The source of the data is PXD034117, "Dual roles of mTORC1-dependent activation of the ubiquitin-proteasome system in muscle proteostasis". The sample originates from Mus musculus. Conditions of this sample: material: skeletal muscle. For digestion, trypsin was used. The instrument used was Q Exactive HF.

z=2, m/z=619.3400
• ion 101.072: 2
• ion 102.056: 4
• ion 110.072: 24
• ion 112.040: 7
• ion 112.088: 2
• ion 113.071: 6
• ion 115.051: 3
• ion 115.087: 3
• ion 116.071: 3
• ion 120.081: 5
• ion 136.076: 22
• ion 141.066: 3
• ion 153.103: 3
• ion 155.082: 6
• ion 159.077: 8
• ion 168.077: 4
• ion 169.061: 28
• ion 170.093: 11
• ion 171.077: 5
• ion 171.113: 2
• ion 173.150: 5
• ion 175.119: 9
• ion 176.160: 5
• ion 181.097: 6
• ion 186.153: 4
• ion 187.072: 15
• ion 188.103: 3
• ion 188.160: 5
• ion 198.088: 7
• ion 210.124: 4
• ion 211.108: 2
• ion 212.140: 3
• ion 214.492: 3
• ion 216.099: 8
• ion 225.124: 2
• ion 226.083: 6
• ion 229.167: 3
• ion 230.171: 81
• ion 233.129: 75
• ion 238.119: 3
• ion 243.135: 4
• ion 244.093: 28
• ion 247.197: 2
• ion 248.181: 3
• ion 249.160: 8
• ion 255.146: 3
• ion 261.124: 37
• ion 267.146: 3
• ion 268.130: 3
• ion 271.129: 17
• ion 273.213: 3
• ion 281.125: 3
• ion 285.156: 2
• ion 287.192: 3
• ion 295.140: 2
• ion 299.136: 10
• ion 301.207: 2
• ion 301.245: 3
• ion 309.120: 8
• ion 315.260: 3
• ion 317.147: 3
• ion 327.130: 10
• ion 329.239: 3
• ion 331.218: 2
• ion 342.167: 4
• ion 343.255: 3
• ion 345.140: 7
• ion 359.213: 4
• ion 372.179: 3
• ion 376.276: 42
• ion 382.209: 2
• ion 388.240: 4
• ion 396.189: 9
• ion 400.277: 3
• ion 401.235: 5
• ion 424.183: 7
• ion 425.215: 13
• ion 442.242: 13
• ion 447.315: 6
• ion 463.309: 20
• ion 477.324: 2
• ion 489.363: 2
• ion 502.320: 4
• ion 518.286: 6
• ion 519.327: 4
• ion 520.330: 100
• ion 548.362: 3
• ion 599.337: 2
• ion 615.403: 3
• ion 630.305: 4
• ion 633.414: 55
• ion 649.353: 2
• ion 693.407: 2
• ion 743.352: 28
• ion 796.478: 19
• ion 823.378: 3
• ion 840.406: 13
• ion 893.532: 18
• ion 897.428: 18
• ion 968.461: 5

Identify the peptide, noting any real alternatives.
(ac)-SGGTPYIGSK(tmt)
Match probability: 99%

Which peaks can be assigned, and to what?
a1 102.056; internal GG 115.051; immonium Y 136.076; a2 159.077; b2-18 169.061; internal IG 171.113; b2 187.072; a3 216.099; b3-18 226.083; tag ion 230.171; internal PY-28 233.129; b3 244.093; internal PY 261.124; a4 317.147; b4-18 327.130; b4 345.140; y1 376.276; b5-18 424.183; y2 463.309; y3-18 502.320; y3 520.330; y4-18 615.403; y4 633.414; y5 796.478; y6 893.532

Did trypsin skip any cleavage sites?
The peptide contains none.